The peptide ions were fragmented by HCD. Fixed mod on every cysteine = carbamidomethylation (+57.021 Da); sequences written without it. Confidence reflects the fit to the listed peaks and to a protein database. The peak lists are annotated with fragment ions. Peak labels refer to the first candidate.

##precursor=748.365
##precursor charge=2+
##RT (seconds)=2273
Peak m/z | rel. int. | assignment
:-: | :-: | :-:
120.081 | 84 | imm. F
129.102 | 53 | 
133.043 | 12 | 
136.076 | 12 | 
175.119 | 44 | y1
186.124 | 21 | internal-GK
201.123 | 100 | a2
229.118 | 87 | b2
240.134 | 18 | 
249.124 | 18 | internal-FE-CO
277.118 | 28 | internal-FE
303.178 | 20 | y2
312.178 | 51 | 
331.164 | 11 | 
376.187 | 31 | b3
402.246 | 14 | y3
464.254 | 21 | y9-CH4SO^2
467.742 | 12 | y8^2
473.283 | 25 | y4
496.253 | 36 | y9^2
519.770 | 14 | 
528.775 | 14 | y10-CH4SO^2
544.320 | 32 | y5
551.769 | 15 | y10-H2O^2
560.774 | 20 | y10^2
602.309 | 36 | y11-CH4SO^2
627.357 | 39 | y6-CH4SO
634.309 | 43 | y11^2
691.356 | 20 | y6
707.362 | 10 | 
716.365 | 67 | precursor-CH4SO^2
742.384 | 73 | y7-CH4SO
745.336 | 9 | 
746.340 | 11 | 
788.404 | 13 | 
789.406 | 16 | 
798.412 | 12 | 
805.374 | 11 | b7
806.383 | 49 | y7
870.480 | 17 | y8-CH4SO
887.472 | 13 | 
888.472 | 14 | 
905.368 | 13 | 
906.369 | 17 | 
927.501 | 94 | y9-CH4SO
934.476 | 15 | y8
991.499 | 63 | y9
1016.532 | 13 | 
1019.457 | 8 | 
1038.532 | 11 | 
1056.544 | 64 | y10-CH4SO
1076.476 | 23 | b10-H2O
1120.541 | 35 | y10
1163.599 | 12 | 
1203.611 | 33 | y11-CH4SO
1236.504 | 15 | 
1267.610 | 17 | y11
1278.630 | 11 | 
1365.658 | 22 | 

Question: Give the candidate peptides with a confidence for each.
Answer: DLFEGKDM(+15.99)AAVQR
Confidence: secure, 99%